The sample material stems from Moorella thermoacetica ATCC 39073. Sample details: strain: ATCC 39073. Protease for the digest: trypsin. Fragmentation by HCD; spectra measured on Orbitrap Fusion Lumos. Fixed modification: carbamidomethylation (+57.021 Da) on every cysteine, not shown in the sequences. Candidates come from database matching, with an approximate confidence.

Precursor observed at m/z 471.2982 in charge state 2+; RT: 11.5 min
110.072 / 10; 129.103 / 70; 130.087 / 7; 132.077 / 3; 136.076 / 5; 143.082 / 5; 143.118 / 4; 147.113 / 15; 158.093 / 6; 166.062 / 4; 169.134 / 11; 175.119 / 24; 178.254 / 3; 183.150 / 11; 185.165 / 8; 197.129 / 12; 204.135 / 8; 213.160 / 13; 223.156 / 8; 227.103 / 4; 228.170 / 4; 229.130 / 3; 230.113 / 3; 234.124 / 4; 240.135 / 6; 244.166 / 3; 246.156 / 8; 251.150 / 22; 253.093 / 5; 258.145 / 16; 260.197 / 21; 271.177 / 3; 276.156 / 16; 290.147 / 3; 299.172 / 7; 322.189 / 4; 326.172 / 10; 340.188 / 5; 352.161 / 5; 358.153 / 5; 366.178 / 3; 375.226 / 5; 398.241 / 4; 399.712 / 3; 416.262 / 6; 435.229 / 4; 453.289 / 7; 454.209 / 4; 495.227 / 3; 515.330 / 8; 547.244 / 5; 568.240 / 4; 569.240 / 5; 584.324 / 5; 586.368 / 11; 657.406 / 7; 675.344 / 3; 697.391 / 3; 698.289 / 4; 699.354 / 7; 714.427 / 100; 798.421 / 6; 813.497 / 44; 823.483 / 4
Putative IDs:
#1 KVGAAVVAAR - 0.99
Calculated mass: 940.5818 Da
Error: +0.1 ppm
Backbone bonds with an ion: 8 of 9
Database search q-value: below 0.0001
Source protein: NADPH-dependent FMN reductase (Moth_1770, Q2RHL8)
Location: 117-126
Neutral mass: 940.582 Da
Peak assignments: 158.093 (y1-NH3); 175.119 (y1); 228.170 (b2); 229.130 (y2-NH3); 246.156 (y2); 299.172 (int(VGAA)); 416.262 (y4); 515.330 (y5); 586.368 (y6); 657.406 (y7); 714.427 (y8); 813.497 (y9)